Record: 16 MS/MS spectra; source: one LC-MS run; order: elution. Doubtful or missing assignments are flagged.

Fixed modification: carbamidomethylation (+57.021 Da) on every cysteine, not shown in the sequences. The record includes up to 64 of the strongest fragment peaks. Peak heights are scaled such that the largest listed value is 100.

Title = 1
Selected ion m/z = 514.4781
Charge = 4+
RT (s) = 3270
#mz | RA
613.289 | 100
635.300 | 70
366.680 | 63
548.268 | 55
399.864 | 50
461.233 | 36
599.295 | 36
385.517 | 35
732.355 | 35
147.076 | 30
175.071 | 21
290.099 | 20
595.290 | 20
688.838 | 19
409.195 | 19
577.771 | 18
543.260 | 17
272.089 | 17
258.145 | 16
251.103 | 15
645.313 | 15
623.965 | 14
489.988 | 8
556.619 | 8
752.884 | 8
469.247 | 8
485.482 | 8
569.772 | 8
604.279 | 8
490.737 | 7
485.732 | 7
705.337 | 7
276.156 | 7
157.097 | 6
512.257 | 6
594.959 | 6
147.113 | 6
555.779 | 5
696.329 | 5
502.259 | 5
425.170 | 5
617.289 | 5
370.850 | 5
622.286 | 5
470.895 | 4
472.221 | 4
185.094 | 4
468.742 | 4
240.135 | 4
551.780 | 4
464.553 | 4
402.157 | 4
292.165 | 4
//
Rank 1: SSDYKGGRPHS(ph)APSSGQEK
Conf.: confident
Mass error: -1.1 ppm; Observed mass: 2053.883 Da
What each peak is: 147.113 = y1+ | 276.156 = y2+ | 461.233 = y4+ | 548.268 = y5+ | 635.300 = y6+ | 732.355 = y7+ | 366.680 = y7++ | 175.071 = b2+ | 290.099 = b3+ | 543.260 = b10++ | 258.145 = y2-H2O+ | 617.289 = y6-H2O+ | 688.838 = y14-H3PO4++ | 752.884 = y15-H3PO4++ | 272.089 = b3-H2O+ | 577.771 = b11-H3PO4++ | 613.289 = b12-H3PO4++ | 705.337 = b14-H3PO4++ | 147.076 = a2+ | 489.988 = parent-H3PO4++++ | 157.097 = PS-CO internal | 185.094 = PS internal | 292.165 = YK internal

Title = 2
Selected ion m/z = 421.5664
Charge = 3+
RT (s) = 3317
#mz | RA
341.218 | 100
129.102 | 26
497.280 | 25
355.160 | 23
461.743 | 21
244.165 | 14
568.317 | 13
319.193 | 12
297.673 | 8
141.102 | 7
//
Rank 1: RKPDAPAADPPK
Conf.: probable
Mass error: -0.4 ppm; Observed mass: 1261.677 Da
What each peak is: 244.165 = y2+ | 341.218 = y3+ | 497.280 = b4+ | 568.317 = b5+ | 461.743 = b9++ | 129.102 = y1-H2O+ | 355.160 = DAPA internal

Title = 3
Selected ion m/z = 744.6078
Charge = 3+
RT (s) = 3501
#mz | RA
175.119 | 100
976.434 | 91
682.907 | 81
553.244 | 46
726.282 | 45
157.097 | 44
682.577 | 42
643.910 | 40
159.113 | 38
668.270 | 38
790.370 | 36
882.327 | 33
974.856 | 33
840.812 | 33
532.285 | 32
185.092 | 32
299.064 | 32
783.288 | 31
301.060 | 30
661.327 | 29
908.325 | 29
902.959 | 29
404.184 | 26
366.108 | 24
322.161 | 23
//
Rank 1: VS(ph)PSTDDDDDEGEEEKNDR
Conf.: possible
Other possibilities: VSPST(ph)DDDDDEGEEEKNDR, unlikely; VSPS(ph)TDDDDDEGEEEKNDR, unlikely
The peaks do not settle the modification site.
Observed mass: 2230.802 Da
What each peak is for the first candidate: 175.119 = y1+ | 404.184 = y3+ | 532.285 = y4+ | 661.327 = y5+ | 790.370 = y6+ | 976.434 = y8+ | 553.244 = y9++ | 668.270 = y11++ | 783.288 = y13++ | 840.812 = y14++ | 322.161 = y5-H2O++ | 882.327 = y15-H2O++ | 974.856 = y17-NH3++ | 157.097 = PS-CO internal | 185.092 = PS internal

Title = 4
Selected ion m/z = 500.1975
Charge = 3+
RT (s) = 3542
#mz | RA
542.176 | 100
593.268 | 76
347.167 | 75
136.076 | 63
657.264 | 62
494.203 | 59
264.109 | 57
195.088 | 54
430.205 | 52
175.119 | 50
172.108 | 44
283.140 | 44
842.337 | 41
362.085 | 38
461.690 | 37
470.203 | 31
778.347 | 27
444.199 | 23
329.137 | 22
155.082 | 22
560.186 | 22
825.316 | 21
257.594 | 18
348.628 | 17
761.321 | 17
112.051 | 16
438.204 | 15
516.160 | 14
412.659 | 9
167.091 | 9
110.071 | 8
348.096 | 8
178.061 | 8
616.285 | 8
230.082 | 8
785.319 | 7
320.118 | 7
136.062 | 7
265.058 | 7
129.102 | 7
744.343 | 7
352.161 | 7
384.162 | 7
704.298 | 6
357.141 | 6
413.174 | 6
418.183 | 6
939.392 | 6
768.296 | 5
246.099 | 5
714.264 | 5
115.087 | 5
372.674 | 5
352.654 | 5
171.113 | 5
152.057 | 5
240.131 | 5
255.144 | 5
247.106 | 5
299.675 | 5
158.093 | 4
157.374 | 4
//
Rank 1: GHS(ph)PTPGQYM(ox)GDR
Conf.: confident
Mass error: -0.1 ppm; Observed mass: 1497.571 Da
What each peak is: 175.119 = y1+ | 347.167 = y3+ | 494.203 = y4+ | 657.264 = y5+ | 329.137 = y5++ | 785.319 = y6+ | 842.337 = y7+ | 939.392 = y8+ | 470.203 = y8++ | 195.088 = b2+ | 362.085 = b3+ | 560.186 = b5+ | 714.264 = b7+ | 158.093 = y1-NH3+ | 430.205 = y4-CH4SO+ | 593.268 = y5-CH4SO+ | 768.296 = y6-NH3+ | 384.162 = y6-H2O++ | 778.347 = y7-CH4SO+ | 825.316 = y7-NH3+ | 438.204 = y8-CH4SO++ | 461.690 = y8-NH3++ | 264.109 = b3-H3PO4+ | 542.176 = b5-H2O+ | 320.118 = b6-H2O++ | 616.285 = b7-H3PO4+ | 348.628 = b7-H2O++ | 744.343 = b8-H3PO4+ | 372.674 = b8-H3PO4++ | 412.659 = b8-H2O++ | 167.091 = a2+ | 155.082 = PG internal | 265.058 = S(ph)P internal | 283.140 = PGQ internal | 110.071 = Imm-H | 136.076 = Imm-Y

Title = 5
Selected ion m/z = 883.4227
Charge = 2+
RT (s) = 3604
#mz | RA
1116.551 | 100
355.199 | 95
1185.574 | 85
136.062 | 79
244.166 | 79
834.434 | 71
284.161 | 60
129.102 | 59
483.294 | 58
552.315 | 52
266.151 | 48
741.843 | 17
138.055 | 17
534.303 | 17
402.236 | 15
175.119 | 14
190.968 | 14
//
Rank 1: SPVAKS(ph)PVASSSADASPK
Conf.: probable
Mass error: +0.8 ppm; Observed mass: 1764.831 Da
What each peak is: 244.166 = y2+ | 402.236 = y4+ | 1116.551 = y12+ | 741.843 = y15++ | 284.161 = b3+ | 355.199 = b4+ | 483.294 = b5+ | 129.102 = y1-H2O+ | 1185.574 = y13-H3PO4+ | 266.151 = b3-H2O+ | 552.315 = b6-H3PO4+ | 834.434 = parent-H3PO4++

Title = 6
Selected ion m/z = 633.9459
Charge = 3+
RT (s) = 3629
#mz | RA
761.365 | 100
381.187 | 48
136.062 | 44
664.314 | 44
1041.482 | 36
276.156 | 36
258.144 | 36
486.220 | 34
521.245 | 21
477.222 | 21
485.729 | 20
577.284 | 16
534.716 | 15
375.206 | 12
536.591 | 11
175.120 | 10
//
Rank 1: KKLS(ph)EGDDDAPSSVDEK
Conf.: probable
Mass error: +0.6 ppm; Observed mass: 1898.816 Da
What each peak is: 276.156 = y2+ | 577.284 = y5+ | 664.314 = y6+ | 761.365 = y7+ | 381.187 = y7++ | 534.716 = b9++ | 258.144 = y2-H2O+ | 485.729 = b9-H3PO4++ | 1041.482 = b10-H3PO4+ | 521.245 = b10-H3PO4++ | 486.220 = PSSVD internal

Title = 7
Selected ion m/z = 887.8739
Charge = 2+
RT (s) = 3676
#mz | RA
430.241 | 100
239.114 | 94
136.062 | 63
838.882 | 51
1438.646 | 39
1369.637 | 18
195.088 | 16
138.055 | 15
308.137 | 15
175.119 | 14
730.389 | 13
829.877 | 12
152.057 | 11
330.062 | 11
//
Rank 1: THS(ph)SSNTSYSNVPASR
Conf.: likely
Observed mass: 1773.733 Da
What each peak is: 175.119 = y1+ | 430.241 = y4+ | 730.389 = y7+ | 1369.637 = y13+ | 239.114 = b2+ | 1438.646 = y14-H3PO4+ | 308.137 = b3-H3PO4+ | 838.882 = parent-H3PO4++

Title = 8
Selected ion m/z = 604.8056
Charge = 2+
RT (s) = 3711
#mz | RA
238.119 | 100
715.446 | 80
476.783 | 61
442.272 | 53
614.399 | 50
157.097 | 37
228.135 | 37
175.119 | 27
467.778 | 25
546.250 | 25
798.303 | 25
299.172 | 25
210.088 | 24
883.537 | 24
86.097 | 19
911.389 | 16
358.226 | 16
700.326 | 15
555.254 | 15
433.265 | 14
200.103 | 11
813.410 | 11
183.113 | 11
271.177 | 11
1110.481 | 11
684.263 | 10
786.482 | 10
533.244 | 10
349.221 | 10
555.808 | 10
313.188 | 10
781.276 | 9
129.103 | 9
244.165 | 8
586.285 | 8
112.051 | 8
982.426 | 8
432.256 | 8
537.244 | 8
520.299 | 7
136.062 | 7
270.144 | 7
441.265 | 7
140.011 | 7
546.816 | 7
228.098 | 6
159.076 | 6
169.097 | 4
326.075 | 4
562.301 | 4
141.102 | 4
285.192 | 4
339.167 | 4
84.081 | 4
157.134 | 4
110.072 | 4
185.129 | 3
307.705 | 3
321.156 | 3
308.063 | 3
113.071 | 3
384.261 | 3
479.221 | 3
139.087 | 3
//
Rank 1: ASS(ph)PATPTLKR
Conf.: confident
Mass error: +0.4 ppm; Observed mass: 1207.597 Da
What each peak is: 175.119 = y1+ | 614.399 = y5+ | 307.705 = y5++ | 715.446 = y6+ | 358.226 = y6++ | 786.482 = y7+ | 883.537 = y8+ | 442.272 = y8++ | 159.076 = b2+ | 326.075 = b3+ | 349.221 = y6-H2O++ | 433.265 = y8-H2O++ | 476.783 = y9-H3PO4++ | 520.299 = y10-H3PO4++ | 228.098 = b3-H3PO4+ | 308.063 = b3-H2O+ | 141.102 = PA-CO internal | 169.097 = PA internal | 270.144 = PAT internal | 84.081 = Imm-K-NH3 | 86.097 = Imm-L/I

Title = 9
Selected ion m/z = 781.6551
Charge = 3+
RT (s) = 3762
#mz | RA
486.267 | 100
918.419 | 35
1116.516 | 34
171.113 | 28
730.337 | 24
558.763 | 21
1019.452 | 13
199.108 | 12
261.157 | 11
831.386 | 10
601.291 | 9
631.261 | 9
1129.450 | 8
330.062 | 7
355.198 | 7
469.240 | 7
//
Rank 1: VATTAEDS(ph)DGEAPTSTEDPQNK
Conf.: possible
Other possibilities: VAT(ph)TAEDSDGEAPTSTEDPQNK, unlikely; VATT(ph)AEDSDGEAPTSTEDPQNK, unlikely
The peaks do not settle the modification site.
Observed mass: 2341.943 Da
What each peak is for the first candidate: 261.157 = y2+ | 486.267 = y4+ | 601.291 = y5+ | 730.337 = y6+ | 831.386 = y7+ | 918.419 = y8+ | 1019.452 = y9+ | 1116.516 = y10+ | 558.763 = y10++ | 171.113 = b2+ | 469.240 = y4-NH3+ | 355.198 = b4-H2O+ | 1129.450 = b12-H3PO4+ | 199.108 = PT internal | 631.261 = PTSTED internal

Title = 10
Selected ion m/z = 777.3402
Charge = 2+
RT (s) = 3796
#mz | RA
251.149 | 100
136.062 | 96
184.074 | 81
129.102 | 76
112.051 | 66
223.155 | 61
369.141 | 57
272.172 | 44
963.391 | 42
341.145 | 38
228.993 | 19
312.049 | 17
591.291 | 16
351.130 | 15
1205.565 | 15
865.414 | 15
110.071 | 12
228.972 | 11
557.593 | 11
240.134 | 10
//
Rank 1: HLPQDPPGDASS(ph)PR
Conf.: possible
Observed mass: 1552.666 Da
What each peak is: 272.172 = y2+ | 963.391 = y9+ | 251.149 = b2+ | 591.291 = b5+ | 865.414 = y9-H3PO4+ | 1205.565 = y12-H3PO4+ | 223.155 = a2+ | 341.145 = PQD internal | 110.071 = Imm-H

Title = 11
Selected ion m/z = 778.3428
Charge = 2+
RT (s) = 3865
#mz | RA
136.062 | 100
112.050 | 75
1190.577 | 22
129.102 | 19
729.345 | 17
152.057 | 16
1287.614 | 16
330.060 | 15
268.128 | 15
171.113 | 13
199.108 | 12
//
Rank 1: TPS(ph)TGSESLQNQAR
Conf.: possible
Other possibilities: T(ph)PSTGSESLQNQAR, unlikely
The peaks do not settle the modification site.
Observed mass: 1554.671 Da
What each peak is for the first candidate: 1190.577 = y11+ | 199.108 = b2+ | 268.128 = b3-H3PO4+ | 171.113 = a2+ | 729.345 = parent-H3PO4++

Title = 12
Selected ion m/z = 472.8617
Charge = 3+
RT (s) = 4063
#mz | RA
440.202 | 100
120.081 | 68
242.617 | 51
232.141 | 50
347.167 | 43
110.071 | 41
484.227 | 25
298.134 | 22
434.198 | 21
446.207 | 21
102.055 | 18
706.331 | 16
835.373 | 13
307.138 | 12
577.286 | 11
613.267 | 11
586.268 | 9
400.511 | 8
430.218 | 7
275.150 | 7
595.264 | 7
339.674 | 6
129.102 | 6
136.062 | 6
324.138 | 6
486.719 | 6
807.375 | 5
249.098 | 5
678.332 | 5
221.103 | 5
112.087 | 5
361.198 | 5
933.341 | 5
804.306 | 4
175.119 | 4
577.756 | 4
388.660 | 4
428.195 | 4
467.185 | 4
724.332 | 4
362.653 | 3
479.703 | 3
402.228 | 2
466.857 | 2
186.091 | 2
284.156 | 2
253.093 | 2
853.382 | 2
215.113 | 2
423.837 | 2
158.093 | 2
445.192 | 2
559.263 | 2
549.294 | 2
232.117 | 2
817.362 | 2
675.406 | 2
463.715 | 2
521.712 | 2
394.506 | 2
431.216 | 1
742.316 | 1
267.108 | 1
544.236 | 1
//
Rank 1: FGRS(ph)FEEHDGR
Conf.: confident
Mass error: +0.9 ppm; Observed mass: 1415.563 Da
What each peak is: 175.119 = y1+ | 232.141 = y2+ | 347.167 = y3+ | 484.227 = y4+ | 242.617 = y4++ | 613.267 = y5+ | 307.138 = y5++ | 742.316 = y6+ | 445.192 = y7++ | 423.837 = y10+++ | 361.198 = b3+ | 804.306 = b6+ | 933.341 = b7+ | 158.093 = y1-NH3+ | 215.113 = y2-NH3+ | 595.264 = y5-H2O+ | 298.134 = y5-H2O++ | 362.653 = y6-H2O++ | 479.703 = y8-H3PO4++ | 586.268 = y10-H3PO4++ | 430.218 = b4-H3PO4+ | 577.286 = b5-H3PO4+ | 706.331 = b6-H3PO4+ | 835.373 = b7-H3PO4+ | 486.719 = b8-H3PO4++ | 544.236 = b9-H3PO4++ | 440.202 = parent-H3PO4+++ | 466.857 = parent-H2O+++ | 249.098 = EH-H2O internal | 253.093 = HD internal | 267.108 = EH internal | 102.055 = Imm-E | 110.071 = Imm-H | 112.087 = Imm-R-NH3 | 120.081 = Imm-F

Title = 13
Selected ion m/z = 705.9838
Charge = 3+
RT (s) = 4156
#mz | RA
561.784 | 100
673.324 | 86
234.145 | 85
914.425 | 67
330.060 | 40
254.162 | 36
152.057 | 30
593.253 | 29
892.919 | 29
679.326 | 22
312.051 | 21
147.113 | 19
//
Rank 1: RPTVDTEDQRSEVS(ph)AMSK
Conf.: unlikely
Other possibilities: RPTVDTEDQRS(ph)EVSAMSK, unlikely; RPTVDT(ph)EDQRSEVSAMSK, unlikely; RPT(ph)VDTEDQRSEVSAMSK, unlikely
The peaks do not settle the modification site.
Observed mass: 2114.930 Da
What each peak is for the first candidate: 147.113 = y1+ | 234.145 = y2+ | 254.162 = b2+ | 914.425 = b8+ | 593.253 = y10-NH3++ | 892.919 = b16-H3PO4++ | 673.324 = parent-H3PO4+++

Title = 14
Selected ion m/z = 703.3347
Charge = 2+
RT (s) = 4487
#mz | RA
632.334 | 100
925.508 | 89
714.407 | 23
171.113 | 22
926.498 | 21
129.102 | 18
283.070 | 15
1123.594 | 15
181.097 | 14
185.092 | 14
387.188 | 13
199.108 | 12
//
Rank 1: TT(ph)PTPNPIVEEK
Conf.: likely
Other possibilities: T(ph)TPTPNPIVEEK, unlikely
The peaks do not settle the modification site.
Observed mass: 1404.655 Da
What each peak is for the first candidate: 714.407 = y6+ | 925.508 = y8+ | 1123.594 = y10+ | 283.070 = b2+ | 129.102 = y1-H2O+ | 387.188 = y3-H2O+ | 185.092 = b2-H3PO4+ | 171.113 = PT-CO internal | 181.097 = PT-H2O internal | 199.108 = PT internal

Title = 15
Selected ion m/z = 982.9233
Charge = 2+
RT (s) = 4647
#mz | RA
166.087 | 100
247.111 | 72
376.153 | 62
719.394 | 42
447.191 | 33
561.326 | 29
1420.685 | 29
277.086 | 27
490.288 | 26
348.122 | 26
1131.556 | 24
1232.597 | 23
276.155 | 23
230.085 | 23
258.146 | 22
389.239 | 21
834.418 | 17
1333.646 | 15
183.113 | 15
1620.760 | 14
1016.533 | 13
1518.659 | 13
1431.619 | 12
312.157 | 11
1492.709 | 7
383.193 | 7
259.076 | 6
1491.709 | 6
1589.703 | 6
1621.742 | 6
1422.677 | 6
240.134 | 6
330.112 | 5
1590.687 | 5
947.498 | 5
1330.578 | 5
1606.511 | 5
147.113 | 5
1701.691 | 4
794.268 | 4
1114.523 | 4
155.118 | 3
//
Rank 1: VM(ox)EASTTDS(ph)LDGTATIEK
Conf.: confident
Mass error: -0.7 ppm; Observed mass: 1963.832 Da
What each peak is: 147.113 = y1+ | 276.155 = y2+ | 389.239 = y3+ | 490.288 = y4+ | 561.326 = y5+ | 719.394 = y7+ | 834.418 = y8+ | 947.498 = y9+ | 1330.578 = y12+ | 1431.619 = y13+ | 1518.659 = y14+ | 1589.703 = y15+ | 247.111 = b2+ | 376.153 = b3+ | 447.191 = b4+ | 258.146 = y2-H2O+ | 1016.533 = y10-H3PO4+ | 1131.556 = y11-H3PO4+ | 1232.597 = y12-H3PO4+ | 1333.646 = y13-H3PO4+ | 1420.685 = y14-H3PO4+ | 1491.709 = y15-H3PO4+ | 1620.760 = y16-H3PO4+ | 183.113 = b2-CH4SO+ | 312.157 = b3-CH4SO+ | 383.193 = b4-CH4SO+ | 259.076 = M(ox)E-H2O internal | 277.086 = M(ox)E internal | 330.112 = M(ox)EA-H2O internal | 348.122 = M(ox)EA internal | 1492.709 = y15-H3PO4+ M+1

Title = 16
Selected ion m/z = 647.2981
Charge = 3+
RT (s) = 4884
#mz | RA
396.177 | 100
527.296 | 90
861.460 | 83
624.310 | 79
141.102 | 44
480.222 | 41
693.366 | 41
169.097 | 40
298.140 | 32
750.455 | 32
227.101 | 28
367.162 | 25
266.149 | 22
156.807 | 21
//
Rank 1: EDAPEASIPAPAPS(ph)PPASR
Conf.: possible
Observed mass: 1938.872 Da
What each peak is: 527.296 = y5+ | 396.177 = y7++ | 480.222 = y9++ | 693.366 = y7-H3PO4+ | 861.460 = y9-H3PO4+ | 141.102 = AP-CO internal | 169.097 = AP internal | 227.101 = PE internal | 266.149 = PAP internal | 298.140 = APE internal

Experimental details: The sample is from Caenorhabditis elegans. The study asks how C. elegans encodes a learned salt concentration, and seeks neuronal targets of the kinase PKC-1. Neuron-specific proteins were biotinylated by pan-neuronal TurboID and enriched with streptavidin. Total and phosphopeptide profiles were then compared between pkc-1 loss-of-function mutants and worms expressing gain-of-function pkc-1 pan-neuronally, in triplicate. Conditions of this sample: material: whole animals, neuronal proteins labelled by TurboID; genotype: pkc-1(nj3) loss of function; pan-neuronal TurboID; time: young adult; extract: streptavidin-enriched proteins, phosphopeptides. Digestion was done with trypsin. Mass spectrometer Q Exactive HF, fragmentation HCD.